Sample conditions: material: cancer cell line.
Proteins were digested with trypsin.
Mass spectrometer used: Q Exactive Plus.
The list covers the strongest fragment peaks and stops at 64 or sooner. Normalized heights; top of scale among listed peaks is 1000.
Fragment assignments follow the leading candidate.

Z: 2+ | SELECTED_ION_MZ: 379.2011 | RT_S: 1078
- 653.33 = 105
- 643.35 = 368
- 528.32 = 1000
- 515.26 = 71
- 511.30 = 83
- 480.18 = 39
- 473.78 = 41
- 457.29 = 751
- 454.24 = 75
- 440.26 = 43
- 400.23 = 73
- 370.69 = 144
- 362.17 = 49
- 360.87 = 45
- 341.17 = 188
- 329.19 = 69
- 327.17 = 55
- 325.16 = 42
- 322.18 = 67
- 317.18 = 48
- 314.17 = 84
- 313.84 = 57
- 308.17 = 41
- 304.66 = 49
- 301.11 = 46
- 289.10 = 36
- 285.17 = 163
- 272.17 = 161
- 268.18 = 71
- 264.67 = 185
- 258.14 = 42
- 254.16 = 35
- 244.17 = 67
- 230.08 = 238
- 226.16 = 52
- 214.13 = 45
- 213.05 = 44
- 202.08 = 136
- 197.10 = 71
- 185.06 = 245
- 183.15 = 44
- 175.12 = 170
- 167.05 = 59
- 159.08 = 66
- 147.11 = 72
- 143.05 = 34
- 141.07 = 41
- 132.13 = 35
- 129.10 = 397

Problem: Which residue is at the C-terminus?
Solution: Lysine (K).

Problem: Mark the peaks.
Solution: 147.11 y1 +K, 244.17 y2 +P, 457.29 y4 +GR, 528.32 y5 +A, 264.67 y5^2, 643.35 y6 +D, 322.18 y6^2, 230.08 b2 +ND, 301.11 b3 +A, 129.10 y1-18, 226.16 y2-18, 440.26 y4-17, 511.30 y5-17, 213.05 b2-17, 202.08 a2, 370.69 p-17^2, 214.13 int. GR, 254.16 int. RP, 285.17 int. AGR

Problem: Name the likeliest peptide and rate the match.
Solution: NDAGRPK
Estimated probability: 98%

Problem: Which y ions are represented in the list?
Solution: y1, y2, y4, y5 and y6.

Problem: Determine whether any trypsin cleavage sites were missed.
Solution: The peptide contains none.

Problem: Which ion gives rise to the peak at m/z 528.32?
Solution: m/z 528.32, ion y5, the last 5 residues (AGRPK), charge 1+.

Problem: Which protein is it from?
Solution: Heat shock cognate 71 kDa protein (HSPA8, P11142), residues 96 to 102.